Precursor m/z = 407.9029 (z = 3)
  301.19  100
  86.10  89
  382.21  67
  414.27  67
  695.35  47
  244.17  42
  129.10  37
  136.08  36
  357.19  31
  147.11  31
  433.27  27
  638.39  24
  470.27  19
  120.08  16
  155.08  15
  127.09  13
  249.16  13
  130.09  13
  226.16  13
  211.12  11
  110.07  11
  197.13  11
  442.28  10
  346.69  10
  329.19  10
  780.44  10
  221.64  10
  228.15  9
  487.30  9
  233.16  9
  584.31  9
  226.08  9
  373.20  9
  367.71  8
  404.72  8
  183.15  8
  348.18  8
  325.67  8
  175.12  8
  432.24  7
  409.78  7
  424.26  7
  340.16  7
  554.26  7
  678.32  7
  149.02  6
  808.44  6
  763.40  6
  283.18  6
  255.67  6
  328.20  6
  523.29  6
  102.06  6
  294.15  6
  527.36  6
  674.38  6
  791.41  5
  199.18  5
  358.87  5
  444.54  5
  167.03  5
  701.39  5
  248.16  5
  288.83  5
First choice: ARELNQ[-17.0265]LLGPK
Confidence: likely
Next best: ARELN[-17.0265]QLLGPK [long shot]
Localization is not certain.
Taxon: Mus musculus | Measured neutral mass: 1220.687 Da
Assignments for the first candidate:
y1	147.11
y2	244.17
y3	301.19
y4	414.27
y5	527.36
y6	638.39
b2	228.15
b3	357.19
b4	470.27
b5	584.31
b6	695.35
b6²⁺	348.18
b7	808.44
b7²⁺	404.72
y1-H2O	129.10
y1-NH3	130.09
y2-H2O	226.16
y3-H2O	283.18
b2-NH3	211.12
b3-NH3	340.16
b6-NH3	678.32
b7-NH3	791.41
a3	329.19
a4	442.28
a7	780.44
int GP-CO	127.09
int GP	155.08
int NQ[-17.0265]	226.08
immonium L/I	86.10
immonium E	102.06

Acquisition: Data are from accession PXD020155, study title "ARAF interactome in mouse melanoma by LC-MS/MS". Sample from Mus musculus. Experimental condition: strain: NRAS-mutated mouse melanoma cells; material: cultured melanoma cells; medium: HAM F-12 with 10% fetal bovine serum; extract: anti-ARAF immunoprecipitation, on-bead tryptic digest. The protease here was trypsin. The spectra come from Q Exactive HF-X, and fragmentation was by HCD.